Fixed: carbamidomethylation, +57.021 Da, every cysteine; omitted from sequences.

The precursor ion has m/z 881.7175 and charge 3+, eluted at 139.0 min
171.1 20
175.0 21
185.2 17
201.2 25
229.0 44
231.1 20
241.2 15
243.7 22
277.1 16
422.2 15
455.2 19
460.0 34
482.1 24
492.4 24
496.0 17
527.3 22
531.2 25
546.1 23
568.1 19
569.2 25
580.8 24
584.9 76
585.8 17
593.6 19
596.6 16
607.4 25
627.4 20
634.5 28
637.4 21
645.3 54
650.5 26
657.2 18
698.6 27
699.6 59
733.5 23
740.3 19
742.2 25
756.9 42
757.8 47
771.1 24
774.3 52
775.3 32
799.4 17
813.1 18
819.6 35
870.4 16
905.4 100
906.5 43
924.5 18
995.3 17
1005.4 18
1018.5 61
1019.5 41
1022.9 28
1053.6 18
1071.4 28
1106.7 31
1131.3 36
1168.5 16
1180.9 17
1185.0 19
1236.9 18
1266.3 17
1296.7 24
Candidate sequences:
  EEDDRLS(+79.97)EDDLDLLMENAGVER [confident, 99%]
PTMs: phosphorylation on S7 | Elemental formula: C103H168N29O48PS | Monoisotopic mass: 2642.1055 Da | Precursor mass error: +9.5 ppm | Matched intensity: 40% | Protein match: Transcription elongation factor SPT6 (SPT6, P23615) | Residues: 88-109 | Observed mass: 2642.131 Da
Ions assigned: 175.0 -> y1, 460.0 -> y4, 531.2 -> y5, 645.3 -> y6, 774.3 -> y7, 905.4 -> y8, 1018.5 -> y9, 1131.3 -> y10, 699.6 -> b11++, 756.9 -> b12++, 740.3 -> b6-H2O, 1071.4 -> b9-H3PO4, 650.5 -> b11-H3PO4++, 231.1 -> a2 or y4++, 627.4 -> y6-H2O or b5-H2O, 775.3 -> y7 isotope, 906.5 -> y8 isotope, 1019.5 -> y9 isotope

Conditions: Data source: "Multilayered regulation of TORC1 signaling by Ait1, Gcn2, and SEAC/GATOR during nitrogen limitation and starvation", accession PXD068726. The biological material was derived from Saccharomyces cerevisiae. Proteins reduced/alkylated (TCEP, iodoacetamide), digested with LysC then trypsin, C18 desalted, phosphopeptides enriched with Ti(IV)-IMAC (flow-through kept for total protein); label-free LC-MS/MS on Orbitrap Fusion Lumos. Digested with trypsin. The experiment used Orbitrap Fusion Lumos as its mass spectrometer. Fragment m/z values are accurate only to about 0.5.